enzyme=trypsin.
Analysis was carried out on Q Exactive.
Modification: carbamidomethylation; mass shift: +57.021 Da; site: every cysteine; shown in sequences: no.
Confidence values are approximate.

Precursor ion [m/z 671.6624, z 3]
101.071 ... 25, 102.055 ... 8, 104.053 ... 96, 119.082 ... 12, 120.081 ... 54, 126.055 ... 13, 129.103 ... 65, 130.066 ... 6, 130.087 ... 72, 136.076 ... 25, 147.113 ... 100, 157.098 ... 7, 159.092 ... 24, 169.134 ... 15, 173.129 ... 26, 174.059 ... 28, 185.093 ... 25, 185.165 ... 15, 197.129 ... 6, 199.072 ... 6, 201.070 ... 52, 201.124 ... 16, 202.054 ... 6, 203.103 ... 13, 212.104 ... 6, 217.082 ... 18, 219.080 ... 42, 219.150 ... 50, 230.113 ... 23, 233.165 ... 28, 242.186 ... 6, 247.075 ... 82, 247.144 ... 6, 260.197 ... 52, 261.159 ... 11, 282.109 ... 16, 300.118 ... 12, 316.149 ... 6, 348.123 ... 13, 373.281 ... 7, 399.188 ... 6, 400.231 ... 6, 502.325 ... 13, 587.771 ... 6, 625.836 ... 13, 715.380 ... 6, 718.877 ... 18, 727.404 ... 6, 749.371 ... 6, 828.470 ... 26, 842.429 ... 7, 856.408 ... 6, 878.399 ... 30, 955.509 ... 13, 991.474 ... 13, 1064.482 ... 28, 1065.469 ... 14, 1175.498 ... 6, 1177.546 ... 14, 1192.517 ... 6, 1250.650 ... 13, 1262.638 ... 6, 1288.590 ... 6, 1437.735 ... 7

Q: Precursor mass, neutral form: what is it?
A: It is 2011.965 Da, since (m/z − 1.00728) × 3 gives that value.

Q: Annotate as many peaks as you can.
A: 147.11 = y1 +K, 260.20 = y2 +I, 373.28 = y3 +I, 502.33 = y4 +E, 625.84 = y10 2+, 718.88 = y11 2+ +W, 247.08 = b2 +MD, 348.12 = b3 +T, 129.10 = y1-H2O, 130.09 = y1-NH3, 242.19 = y2-H2O, 219.08 = a2, 185.09 = int TT-H2O, 199.07 = int DT-H2O, 203.10 = int TT, 212.10 = int TQ-H2O, 217.08 = int DT, 230.11 = int TQ, 101.07 = immonium Q, 102.06 = immonium E, 104.05 = immonium M, 120.08 = immonium F, 159.09 = immonium W

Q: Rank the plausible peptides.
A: MDTTQWSQTRFEEIIK
ID confidence: secure, 99%

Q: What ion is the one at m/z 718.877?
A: The signal at m/z 718.877 corresponds to y11 2+, namely the last 11 residues (WSQTRFEEIIK), charge 2+.

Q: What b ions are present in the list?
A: b2 and b3.